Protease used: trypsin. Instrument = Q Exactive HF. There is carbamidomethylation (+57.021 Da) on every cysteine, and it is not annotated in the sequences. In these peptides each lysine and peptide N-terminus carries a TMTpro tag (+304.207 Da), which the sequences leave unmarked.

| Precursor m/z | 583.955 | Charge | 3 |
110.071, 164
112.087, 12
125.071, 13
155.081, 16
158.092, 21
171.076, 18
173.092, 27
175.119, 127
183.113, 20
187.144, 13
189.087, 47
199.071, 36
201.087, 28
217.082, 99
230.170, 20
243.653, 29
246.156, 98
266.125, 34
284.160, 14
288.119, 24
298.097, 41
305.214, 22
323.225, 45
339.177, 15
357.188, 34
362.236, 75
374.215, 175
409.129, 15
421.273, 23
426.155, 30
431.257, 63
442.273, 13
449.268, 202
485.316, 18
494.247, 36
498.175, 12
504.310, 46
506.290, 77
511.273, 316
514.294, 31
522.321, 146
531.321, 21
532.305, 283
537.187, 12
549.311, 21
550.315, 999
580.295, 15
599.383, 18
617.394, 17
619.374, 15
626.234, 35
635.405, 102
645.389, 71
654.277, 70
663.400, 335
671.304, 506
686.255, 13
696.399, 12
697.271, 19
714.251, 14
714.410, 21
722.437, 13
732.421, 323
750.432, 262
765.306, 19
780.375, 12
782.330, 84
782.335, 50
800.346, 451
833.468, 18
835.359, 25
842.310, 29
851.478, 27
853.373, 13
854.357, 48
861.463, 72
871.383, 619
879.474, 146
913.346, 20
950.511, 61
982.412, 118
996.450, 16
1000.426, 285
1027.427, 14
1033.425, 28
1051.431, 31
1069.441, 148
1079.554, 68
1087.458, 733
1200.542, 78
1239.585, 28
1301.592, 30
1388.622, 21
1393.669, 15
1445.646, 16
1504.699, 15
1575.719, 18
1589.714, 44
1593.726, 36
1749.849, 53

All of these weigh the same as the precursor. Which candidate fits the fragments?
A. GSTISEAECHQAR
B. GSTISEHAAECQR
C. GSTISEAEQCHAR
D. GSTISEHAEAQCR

Answer: A
Matched fragment ions of the b and y series: 22 for A, 14 for B, 20 for C and 14 for D.

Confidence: 0.99
Fragment annotation: 110.071 is H immonium | 112.087 is R-NH3 immonium | 158.092 is y1-NH3 | 171.076 is ST-H2O internal | 173.092 is EA-CO internal | 175.119 is y1 | 189.087 is ST internal | 199.071 is SE-H2O internal | 201.087 is EA internal | 217.082 is SE internal | 246.156 is y2 | 266.125 is HQ internal | 288.119 is SEA internal | 298.097 is CH internal | 305.214 is whole tag | 357.188 is y3-NH3 | 362.236 is b1 | 374.215 is y3 | 421.273 is a2 | 426.155 is CHQ internal | 431.257 is b2-H2O | 449.268 is b2 | 494.247 is y4-NH3 | 498.175 is AECH internal | 511.273 is y4 | 522.321 is a3 | 532.305 is b3-H2O | 550.315 is b3 | 635.405 is a4 | 645.389 is b4-H2O | 654.277 is y5-NH3 | 663.400 is b4 | 671.304 is y5 | 722.437 is a5 | 732.421 is b5-H2O | 750.432 is b5 | 782.335 is y6-H2O | 800.346 is y6 | 851.478 is a6 | 853.373 is y7-H2O | 854.357 is y7-NH3 | 861.463 is b6-H2O | 871.383 is y7 | 879.474 is b6 | 950.511 is b7 | 982.412 is y8-H2O | 1000.426 is y8 | 1069.441 is y9-H2O | 1079.554 is b8 | 1087.458 is y9 | 1200.542 is y10 | 1239.585 is b9 | 1301.592 is y11 | 1388.622 is y12 | 1504.699 is b11 | 1749.849 is prec